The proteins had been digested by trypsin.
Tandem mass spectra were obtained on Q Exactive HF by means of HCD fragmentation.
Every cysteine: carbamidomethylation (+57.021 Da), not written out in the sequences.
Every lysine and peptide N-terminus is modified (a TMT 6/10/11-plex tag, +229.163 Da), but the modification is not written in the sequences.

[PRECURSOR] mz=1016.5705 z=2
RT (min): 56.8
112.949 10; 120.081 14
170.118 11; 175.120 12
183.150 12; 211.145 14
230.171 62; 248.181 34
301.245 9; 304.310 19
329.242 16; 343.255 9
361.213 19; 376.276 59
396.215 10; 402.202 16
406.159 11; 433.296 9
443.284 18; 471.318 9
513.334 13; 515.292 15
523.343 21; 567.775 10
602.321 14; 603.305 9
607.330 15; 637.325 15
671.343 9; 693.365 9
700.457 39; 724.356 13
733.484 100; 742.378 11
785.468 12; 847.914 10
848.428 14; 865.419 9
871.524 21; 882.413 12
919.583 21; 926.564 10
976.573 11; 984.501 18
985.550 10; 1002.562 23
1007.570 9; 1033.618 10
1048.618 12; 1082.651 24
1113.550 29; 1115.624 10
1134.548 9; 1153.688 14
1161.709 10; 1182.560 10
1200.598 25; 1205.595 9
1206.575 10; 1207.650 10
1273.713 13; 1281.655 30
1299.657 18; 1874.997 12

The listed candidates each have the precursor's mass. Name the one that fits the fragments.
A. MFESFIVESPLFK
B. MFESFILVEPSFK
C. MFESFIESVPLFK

Best fit: C
The b and y ions that match come to 10 for A, 8 for B and 13 for C.

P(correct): 0.99
Annotation: y1 (376.276), y2 (523.343), y4 (733.484), y6 (919.583), y7 (1048.618), y8 (1161.709), b1 (361.213), b3 (637.325), b4 (724.356), b6 (984.501), b7 (1113.550), b8 (1200.598), b9 (1299.657), b8-H2O (1182.560), b9-H2O (1281.655), prec-H2O^2 (1007.570), imm F (120.081), cleaved tag (230.171)